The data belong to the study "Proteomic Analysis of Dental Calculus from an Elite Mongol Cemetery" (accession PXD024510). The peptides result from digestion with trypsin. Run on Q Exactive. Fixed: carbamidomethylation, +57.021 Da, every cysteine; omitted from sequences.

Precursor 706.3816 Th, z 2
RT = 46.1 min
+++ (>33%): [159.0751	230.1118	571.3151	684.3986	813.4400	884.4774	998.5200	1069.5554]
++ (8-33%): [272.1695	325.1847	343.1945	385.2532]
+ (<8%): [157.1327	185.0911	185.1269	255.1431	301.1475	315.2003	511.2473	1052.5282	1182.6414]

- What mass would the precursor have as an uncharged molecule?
  The m/z less the proton mass (1.00728), all multiplied by 2, is 1410.749 Da.

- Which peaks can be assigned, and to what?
  230.1118 is b3, 1069.5554 is y10, 998.5200 is y9, 571.3151 is y5, 813.4400 is y7, 684.3986 is y6, 884.4774 is y8, 159.0751 is b2, 272.1695 is y2, 385.2532 is y3, 343.1945 is b4, 325.1847 is b4-18, 1182.6414 is y11, 315.2003 is a4, 185.1269 is internal AL, 511.2473 is b6-17, 255.1431 is y2-17, 157.1327 is internal AL-28, 1052.5282 is y10-17

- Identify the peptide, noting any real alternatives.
  SAALANAELGELPR, probability 0.99

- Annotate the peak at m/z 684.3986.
  Peak at m/z 684.3986, assigned y6: the last 6 residues (LGELPR), charge 1+.

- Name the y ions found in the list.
  y2, y3, y5, y6, y7, y8, y9, y10 and y11.